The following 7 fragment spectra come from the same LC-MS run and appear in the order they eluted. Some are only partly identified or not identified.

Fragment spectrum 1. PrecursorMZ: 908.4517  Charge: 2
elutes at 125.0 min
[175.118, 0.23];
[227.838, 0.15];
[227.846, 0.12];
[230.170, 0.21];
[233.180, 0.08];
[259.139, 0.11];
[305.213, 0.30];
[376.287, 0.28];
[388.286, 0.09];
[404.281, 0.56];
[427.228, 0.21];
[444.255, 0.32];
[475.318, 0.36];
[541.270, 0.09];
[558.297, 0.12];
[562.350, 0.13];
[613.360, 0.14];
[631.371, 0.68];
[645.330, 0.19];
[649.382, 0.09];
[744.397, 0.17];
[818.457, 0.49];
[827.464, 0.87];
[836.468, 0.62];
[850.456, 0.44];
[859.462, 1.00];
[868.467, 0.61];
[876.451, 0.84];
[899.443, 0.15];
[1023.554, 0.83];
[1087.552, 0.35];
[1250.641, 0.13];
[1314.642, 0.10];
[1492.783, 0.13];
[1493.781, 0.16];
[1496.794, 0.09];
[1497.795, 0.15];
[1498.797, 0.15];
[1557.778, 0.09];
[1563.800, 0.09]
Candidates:
1. (tmtpro)-VASS(ph)PVM(ox)VSNPATR: 99%
Mass error: -1.9 ppm | Intensity explained: 59% | Residues the ladder does not order: P5-M7, P11-T13
Assignments:
[175.118, 0.23] = y1;
[227.838, 0.15] = ?;
[227.846, 0.12] = ?;
[230.170, 0.21] = ?;
[233.180, 0.08] = ?;
[259.139, 0.11] = y2-17;
[305.213, 0.30] = whole tag;
[376.287, 0.28] = a1;
[388.286, 0.09] = ?;
[404.281, 0.56] = b1;
[427.228, 0.21] = y4-17;
[444.255, 0.32] = y4;
[475.318, 0.36] = b2;
[541.270, 0.09] = y5-17;
[558.297, 0.12] = y5;
[562.350, 0.13] = b3;
[613.360, 0.14] = ?;
[631.371, 0.68] = b4-98;
[645.330, 0.19] = y6;
[649.382, 0.09] = ?;
[744.397, 0.17] = y7;
[818.457, 0.49] = ?;
[827.464, 0.87] = ?;
[836.468, 0.62] = ?;
[850.456, 0.44] = ?;
[859.462, 1.00] = prec-98^2;
[868.467, 0.61] = ?;
[876.451, 0.84] = prec-64^2;
[899.443, 0.15] = prec-18^2;
[1023.554, 0.83] = y10-64;
[1087.552, 0.35] = y10;
[1250.641, 0.13] = ?;
[1314.642, 0.10] = y13-98;
[1492.783, 0.13] = ?;
[1493.781, 0.16] = ?;
[1496.794, 0.09] = ?;
[1497.795, 0.15] = ?;
[1498.797, 0.15] = ?;
[1557.778, 0.09] = ?;
[1563.800, 0.09] = ?

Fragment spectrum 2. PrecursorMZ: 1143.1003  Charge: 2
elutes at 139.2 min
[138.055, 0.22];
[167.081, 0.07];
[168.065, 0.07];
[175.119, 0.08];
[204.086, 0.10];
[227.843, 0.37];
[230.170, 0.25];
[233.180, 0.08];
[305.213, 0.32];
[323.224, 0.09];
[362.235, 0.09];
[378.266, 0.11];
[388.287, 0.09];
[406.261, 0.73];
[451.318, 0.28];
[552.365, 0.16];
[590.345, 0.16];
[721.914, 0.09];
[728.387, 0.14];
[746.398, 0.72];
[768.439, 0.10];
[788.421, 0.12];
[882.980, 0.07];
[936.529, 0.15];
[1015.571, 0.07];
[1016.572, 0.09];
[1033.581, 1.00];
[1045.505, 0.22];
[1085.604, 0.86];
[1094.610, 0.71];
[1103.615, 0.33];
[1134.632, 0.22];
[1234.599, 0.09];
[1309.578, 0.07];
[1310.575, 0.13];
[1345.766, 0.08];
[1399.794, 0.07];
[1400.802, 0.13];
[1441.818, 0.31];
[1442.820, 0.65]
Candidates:
1. (tmtpro)-TPSSS(ph)PPITPPASETK(tmtpro): 75%
2. (tmtpro)-TPSS(ph)SPPITPPASETK(tmtpro): 20%
Positional isomers that this scan does not fully resolve.
Assignments for the leading candidate:
[138.055, 0.22] = ?;
[167.081, 0.07] = ?;
[168.065, 0.07] = ?;
[175.119, 0.08] = ?;
[204.086, 0.10] = ?;
[227.843, 0.37] = ?;
[230.170, 0.25] = ?;
[233.180, 0.08] = ?;
[305.213, 0.32] = whole tag;
[323.224, 0.09] = ?;
[362.235, 0.09] = ?;
[378.266, 0.11] = a1;
[388.287, 0.09] = ?;
[406.261, 0.73] = b1;
[451.318, 0.28] = y1;
[552.365, 0.16] = y2;
[590.345, 0.16] = b3;
[721.914, 0.09] = ?;
[728.387, 0.14] = ?;
[746.398, 0.72] = b5-98;
[768.439, 0.10] = y4;
[788.421, 0.12] = ?;
[882.980, 0.07] = ?;
[936.529, 0.15] = y6;
[1015.571, 0.07] = y7-18;
[1016.572, 0.09] = y7-18 isotope;
[1033.581, 1.00] = y7;
[1045.505, 0.22] = ?;
[1085.604, 0.86] = ?;
[1094.610, 0.71] = ?;
[1103.615, 0.33] = ?;
[1134.632, 0.22] = y8;
[1234.599, 0.09] = b9-18;
[1309.578, 0.07] = ?;
[1310.575, 0.13] = ?;
[1345.766, 0.08] = ?;
[1399.794, 0.07] = ?;
[1400.802, 0.13] = ?;
[1441.818, 0.31] = y11;
[1442.820, 0.65] = ?

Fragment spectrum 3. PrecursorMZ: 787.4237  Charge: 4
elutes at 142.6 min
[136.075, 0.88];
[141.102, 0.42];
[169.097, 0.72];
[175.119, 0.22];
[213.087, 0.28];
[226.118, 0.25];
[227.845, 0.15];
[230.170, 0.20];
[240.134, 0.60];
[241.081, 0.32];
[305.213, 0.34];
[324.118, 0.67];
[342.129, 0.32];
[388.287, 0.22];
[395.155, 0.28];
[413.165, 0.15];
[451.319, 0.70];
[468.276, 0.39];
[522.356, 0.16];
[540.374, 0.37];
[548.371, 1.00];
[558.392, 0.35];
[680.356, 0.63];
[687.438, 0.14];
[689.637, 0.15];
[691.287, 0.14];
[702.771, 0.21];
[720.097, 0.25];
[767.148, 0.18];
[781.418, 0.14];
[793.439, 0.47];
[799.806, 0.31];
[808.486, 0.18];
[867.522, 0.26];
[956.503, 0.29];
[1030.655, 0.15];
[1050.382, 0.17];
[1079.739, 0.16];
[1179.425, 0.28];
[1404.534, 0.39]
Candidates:
1. (ac)-S(ph)ETAPAAPAAPAPAEK(tmtpro)T(ph)PVK(tmtpro)K(tmtpro): 50%
2. (ac)-SET(ph)APAAPAAPAPAEK(tmtpro)T(ph)PVK(tmtpro)K(tmtpro): 40%
Positional isomers that this scan does not fully resolve.
Assignments for the leading candidate:
[136.075, 0.88] = ?;
[141.102, 0.42] = ?;
[169.097, 0.72] = ?;
[175.119, 0.22] = ?;
[213.087, 0.28] = ?;
[226.118, 0.25] = ?;
[227.845, 0.15] = ?;
[230.170, 0.20] = ?;
[240.134, 0.60] = internal-APA;
[241.081, 0.32] = b2-98;
[305.213, 0.34] = whole tag;
[324.118, 0.67] = ?;
[342.129, 0.32] = b3-98;
[388.287, 0.22] = ?;
[395.155, 0.28] = ?;
[413.165, 0.15] = b4-98;
[451.319, 0.70] = y1;
[468.276, 0.39] = ?;
[522.356, 0.16] = ?;
[540.374, 0.37] = y4^2;
[548.371, 1.00] = ?;
[558.392, 0.35] = ?;
[680.356, 0.63] = ?;
[687.438, 0.14] = ?;
[689.637, 0.15] = ?;
[691.287, 0.14] = ?;
[702.771, 0.21] = ?;
[720.097, 0.25] = y11^3;
[767.148, 0.18] = ?;
[781.418, 0.14] = ?;
[793.439, 0.47] = ?;
[799.806, 0.31] = y14^3;
[808.486, 0.18] = ?;
[867.522, 0.26] = ?;
[956.503, 0.29] = ?;
[1030.655, 0.15] = y11-98^2;
[1050.382, 0.17] = ?;
[1079.739, 0.16] = y4;
[1179.425, 0.28] = ?;
[1404.534, 0.39] = ?

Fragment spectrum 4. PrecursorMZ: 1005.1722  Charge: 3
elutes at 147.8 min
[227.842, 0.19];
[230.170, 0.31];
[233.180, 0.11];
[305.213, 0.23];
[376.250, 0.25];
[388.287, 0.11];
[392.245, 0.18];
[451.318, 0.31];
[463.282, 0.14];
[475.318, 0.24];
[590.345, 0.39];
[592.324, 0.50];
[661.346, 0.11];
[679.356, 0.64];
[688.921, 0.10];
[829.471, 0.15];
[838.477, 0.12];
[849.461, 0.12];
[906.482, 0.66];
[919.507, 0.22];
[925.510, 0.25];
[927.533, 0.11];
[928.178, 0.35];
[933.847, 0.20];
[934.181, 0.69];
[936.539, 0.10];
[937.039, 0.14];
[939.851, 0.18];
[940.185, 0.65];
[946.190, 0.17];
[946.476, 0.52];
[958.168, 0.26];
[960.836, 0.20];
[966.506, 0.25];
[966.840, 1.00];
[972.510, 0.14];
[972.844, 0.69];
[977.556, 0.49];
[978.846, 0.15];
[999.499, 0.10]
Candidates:
1. (tmtpro)-SAESPTS(ph)PVTS(ph)ETGSTFK(tmtpro)K(tmtpro): 40%
2. (tmtpro)-SAESPTS(ph)PVT(ph)SETGSTFK(tmtpro)K(tmtpro): 25%
3. (tmtpro)-SAESPTS(ph)PVTSETGS(ph)TFK(tmtpro)K(tmtpro): 5%
4. (tmtpro)-SAESPT(ph)SPVTS(ph)ETGSTFK(tmtpro)K(tmtpro): 5%
5. other: 25%
Positional isomers that this scan does not fully resolve.
Assignments for the leading candidate:
[227.842, 0.19] = ?;
[230.170, 0.31] = ?;
[233.180, 0.11] = ?;
[305.213, 0.23] = whole tag;
[376.250, 0.25] = ?;
[388.287, 0.11] = ?;
[392.245, 0.18] = b1;
[451.318, 0.31] = y1;
[463.282, 0.14] = b2;
[475.318, 0.24] = ?;
[590.345, 0.39] = ?;
[592.324, 0.50] = b3;
[661.346, 0.11] = b4-18;
[679.356, 0.64] = b4;
[688.921, 0.10] = y7^2;
[829.471, 0.15] = ?;
[838.477, 0.12] = y10-98^2;
[849.461, 0.12] = ?;
[906.482, 0.66] = ?;
[919.507, 0.22] = ?;
[925.510, 0.25] = ?;
[927.533, 0.11] = ?;
[928.178, 0.35] = ?;
[933.847, 0.20] = ?;
[934.181, 0.69] = ?;
[936.539, 0.10] = y12-98^2;
[937.039, 0.14] = y12-98^2 isotope;
[939.851, 0.18] = ?;
[940.185, 0.65] = ?;
[946.190, 0.17] = ?;
[946.476, 0.52] = b7-98;
[958.168, 0.26] = ?;
[960.836, 0.20] = ?;
[966.506, 0.25] = ?;
[966.840, 1.00] = ?;
[972.510, 0.14] = prec-98^3;
[972.844, 0.69] = ?;
[977.556, 0.49] = ?;
[978.846, 0.15] = ?;
[999.499, 0.10] = prec-17^3

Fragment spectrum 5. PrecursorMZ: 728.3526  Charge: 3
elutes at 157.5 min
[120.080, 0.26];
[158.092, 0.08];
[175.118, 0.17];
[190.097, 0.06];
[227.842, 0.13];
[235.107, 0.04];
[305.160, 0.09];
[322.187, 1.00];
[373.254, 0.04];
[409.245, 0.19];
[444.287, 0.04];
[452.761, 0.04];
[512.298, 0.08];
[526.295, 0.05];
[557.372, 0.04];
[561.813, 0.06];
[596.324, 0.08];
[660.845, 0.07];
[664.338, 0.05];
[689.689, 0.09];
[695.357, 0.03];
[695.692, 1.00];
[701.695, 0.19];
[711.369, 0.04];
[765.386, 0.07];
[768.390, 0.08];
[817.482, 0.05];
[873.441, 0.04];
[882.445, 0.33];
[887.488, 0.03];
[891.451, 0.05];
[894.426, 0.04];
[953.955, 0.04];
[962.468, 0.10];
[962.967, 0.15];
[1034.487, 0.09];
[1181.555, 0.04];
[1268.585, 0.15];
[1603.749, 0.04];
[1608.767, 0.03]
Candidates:
1. (tmtpro)-RLQDSFAS(ph)ETNLDFR: 99%
Mass error: -1.0 ppm | Intensity explained: 79% | Residues the ladder does not order: R1-D4, N11-D13
Assignments:
[120.080, 0.26] = imm. F;
[158.092, 0.08] = y1-17;
[175.118, 0.17] = y1;
[190.097, 0.06] = ?;
[227.842, 0.13] = ?;
[235.107, 0.04] = internal-SF;
[305.160, 0.09] = y2-17;
[322.187, 1.00] = y2;
[373.254, 0.04] = ?;
[409.245, 0.19] = b4^2;
[444.287, 0.04] = ?;
[452.761, 0.04] = b5^2;
[512.298, 0.08] = ?;
[526.295, 0.05] = b6^2;
[557.372, 0.04] = b2-17;
[561.813, 0.06] = b7^2;
[596.324, 0.08] = b8-98^2;
[660.845, 0.07] = b9-98^2;
[664.338, 0.05] = y5;
[689.689, 0.09] = ?;
[695.357, 0.03] = ?;
[695.692, 1.00] = prec-98^3;
[701.695, 0.19] = ?;
[711.369, 0.04] = b10-98^2;
[765.386, 0.07] = y6;
[768.390, 0.08] = b11-98^2;
[817.482, 0.05] = b4;
[873.441, 0.04] = ?;
[882.445, 0.33] = b13-98^2;
[887.488, 0.03] = b5-17;
[891.451, 0.05] = ?;
[894.426, 0.04] = y7;
[953.955, 0.04] = ?;
[962.468, 0.10] = ?;
[962.967, 0.15] = ?;
[1034.487, 0.09] = y9-98;
[1181.555, 0.04] = y10-98;
[1268.585, 0.15] = y11-98;
[1603.749, 0.04] = ?;
[1608.767, 0.03] = ?

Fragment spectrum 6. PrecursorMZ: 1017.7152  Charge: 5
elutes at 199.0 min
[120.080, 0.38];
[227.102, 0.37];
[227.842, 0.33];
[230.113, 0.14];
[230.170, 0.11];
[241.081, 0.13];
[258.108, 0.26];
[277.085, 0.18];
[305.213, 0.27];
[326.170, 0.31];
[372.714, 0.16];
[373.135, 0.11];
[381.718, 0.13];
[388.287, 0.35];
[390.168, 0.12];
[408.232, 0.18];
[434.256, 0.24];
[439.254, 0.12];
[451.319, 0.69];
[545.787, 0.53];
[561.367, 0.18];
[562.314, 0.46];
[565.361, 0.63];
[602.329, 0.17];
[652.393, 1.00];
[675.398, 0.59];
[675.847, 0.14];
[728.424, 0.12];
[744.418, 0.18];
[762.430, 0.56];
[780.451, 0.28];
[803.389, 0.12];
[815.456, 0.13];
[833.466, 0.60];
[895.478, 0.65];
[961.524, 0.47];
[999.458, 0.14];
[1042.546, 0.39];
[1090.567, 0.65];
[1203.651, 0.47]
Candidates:
1. (tmtpro)-EQLSAQELM(ox)ESGLQIQK(tmtpro)S(ph)PEPEVLSTQEDLFDQSNK(tmtpro): 40%
2. (tmtpro)-EQLSAQELM(ox)ES(ph)GLQIQK(tmtpro)SPEPEVLSTQEDLFDQSNK(tmtpro): 35%
3. (tmtpro)-EQLSAQELM(ox)ESGLQIQK(tmtpro)SPEPEVLS(ph)TQEDLFDQSNK(tmtpro): 10%
4. (tmtpro)-EQLSAQELM(ox)ESGLQIQK(tmtpro)SPEPEVLST(ph)QEDLFDQSNK(tmtpro): 5%
Positional isomers that this scan does not fully resolve.
Assignments for the leading candidate:
[120.080, 0.38] = imm. F;
[227.102, 0.37] = internal-PE;
[227.842, 0.33] = ?;
[230.113, 0.14] = internal-TQ;
[230.170, 0.11] = ?;
[241.081, 0.13] = ?;
[258.108, 0.26] = internal-QE;
[277.085, 0.18] = internal-M(ox)E;
[305.213, 0.27] = whole tag;
[326.170, 0.31] = internal-PEV;
[372.714, 0.16] = ?;
[373.135, 0.11] = internal-QED;
[381.718, 0.13] = ?;
[388.287, 0.35] = ?;
[390.168, 0.12] = internal-ELM(ox);
[408.232, 0.18] = ?;
[434.256, 0.24] = b1;
[439.254, 0.12] = internal-PEVL;
[451.319, 0.69] = y1;
[545.787, 0.53] = ?;
[561.367, 0.18] = internal-QK(tmtpro);
[562.314, 0.46] = b2;
[565.361, 0.63] = y2;
[602.329, 0.17] = ?;
[652.393, 1.00] = y3;
[675.398, 0.59] = b3;
[675.847, 0.14] = ?;
[728.424, 0.12] = ?;
[744.418, 0.18] = b4-18;
[762.430, 0.56] = b4;
[780.451, 0.28] = y4;
[803.389, 0.12] = ?;
[815.456, 0.13] = b5-18;
[833.466, 0.60] = b5;
[895.478, 0.65] = y5;
[961.524, 0.47] = b6;
[999.458, 0.14] = ?;
[1042.546, 0.39] = y6;
[1090.567, 0.65] = b7;
[1203.651, 0.47] = b8

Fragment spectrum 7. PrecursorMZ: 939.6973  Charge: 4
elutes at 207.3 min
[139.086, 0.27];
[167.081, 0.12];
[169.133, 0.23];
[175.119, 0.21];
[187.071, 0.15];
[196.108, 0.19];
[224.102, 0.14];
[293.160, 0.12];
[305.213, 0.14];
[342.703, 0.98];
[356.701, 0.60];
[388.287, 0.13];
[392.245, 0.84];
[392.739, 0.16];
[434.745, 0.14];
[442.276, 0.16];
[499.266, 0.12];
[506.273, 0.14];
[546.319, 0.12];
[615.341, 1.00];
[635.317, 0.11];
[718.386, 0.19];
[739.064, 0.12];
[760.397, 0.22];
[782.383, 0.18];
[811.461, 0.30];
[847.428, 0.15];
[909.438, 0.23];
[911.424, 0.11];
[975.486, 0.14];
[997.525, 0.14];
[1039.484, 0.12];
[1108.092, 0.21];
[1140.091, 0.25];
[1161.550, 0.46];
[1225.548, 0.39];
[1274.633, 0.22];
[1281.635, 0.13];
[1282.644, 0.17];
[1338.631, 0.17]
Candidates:
1. (tmtpro)-SPGS(ph)PVGEGTGS(ph)PPK(tmtpro)WQIGEQEFEALM(ox)R: 90%
2. (tmtpro)-SPGS(ph)PVGEGT(ph)GSPPK(tmtpro)WQIGEQEFEALM(ox)R: 10%
Positional isomers that this scan does not fully resolve.
Mass error: +0.0 ppm | Intensity explained: 64% | Residues the ladder does not order: P2-G3, S4-V6, G7-S12, P13-Q17, G19-E20, A25-M27
Assignments for the leading candidate:
[139.086, 0.27] = ?;
[167.081, 0.12] = ?;
[169.133, 0.23] = ?;
[175.119, 0.21] = y1;
[187.071, 0.15] = internal-GE;
[196.108, 0.19] = ?;
[224.102, 0.14] = ?;
[293.160, 0.12] = ?;
[305.213, 0.14] = whole tag;
[342.703, 0.98] = ?;
[356.701, 0.60] = ?;
[388.287, 0.13] = ?;
[392.245, 0.84] = b1;
[392.739, 0.16] = ?;
[434.745, 0.14] = ?;
[442.276, 0.16] = y4-64;
[499.266, 0.12] = ?;
[506.273, 0.14] = y4;
[546.319, 0.12] = b3;
[615.341, 1.00] = b4-98;
[635.317, 0.11] = y5;
[718.386, 0.19] = y6-64;
[739.064, 0.12] = ?;
[760.397, 0.22] = y16^3;
[782.383, 0.18] = y6;
[811.461, 0.30] = b6-98;
[847.428, 0.15] = y7-64;
[909.438, 0.23] = b6;
[911.424, 0.11] = y7;
[975.486, 0.14] = y8-64;
[997.525, 0.14] = b8-98;
[1039.484, 0.12] = y8;
[1108.092, 0.21] = y16-64^2;
[1140.091, 0.25] = y16^2;
[1161.550, 0.46] = y10-64;
[1225.548, 0.39] = y10;
[1274.633, 0.22] = y11-64;
[1281.635, 0.13] = ?;
[1282.644, 0.17] = ?;
[1338.631, 0.17] = y11

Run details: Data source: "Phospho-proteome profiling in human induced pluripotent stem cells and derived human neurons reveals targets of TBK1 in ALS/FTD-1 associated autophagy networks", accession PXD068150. Species of origin: Homo sapiens. The protease used was trypsin. Dissociation method: HCD.